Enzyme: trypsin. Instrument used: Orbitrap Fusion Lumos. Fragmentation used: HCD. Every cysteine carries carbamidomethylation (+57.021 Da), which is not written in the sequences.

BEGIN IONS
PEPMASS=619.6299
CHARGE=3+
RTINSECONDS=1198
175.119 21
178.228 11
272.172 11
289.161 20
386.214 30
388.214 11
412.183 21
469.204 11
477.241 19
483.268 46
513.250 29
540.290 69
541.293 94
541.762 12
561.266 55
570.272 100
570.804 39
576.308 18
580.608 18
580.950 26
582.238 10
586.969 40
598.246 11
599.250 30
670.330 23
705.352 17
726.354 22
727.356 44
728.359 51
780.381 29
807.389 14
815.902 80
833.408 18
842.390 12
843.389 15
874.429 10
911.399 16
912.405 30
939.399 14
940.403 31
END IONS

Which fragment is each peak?
175.12 = y1, 477.24 = y4, 576.31 = y5, 705.35 = y6, 833.41 = y7, 780.38 = y13-H3PO4^2+, 815.90 = y14-H3PO4^2+, 586.97 = precursor-H3PO4^3+

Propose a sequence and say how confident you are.
  KALS[Phospho]RQEMQEVQSSR 99%

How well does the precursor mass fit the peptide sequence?
Compared with the calculated m/z (619.6277), the error amounts to +3.6 ppm.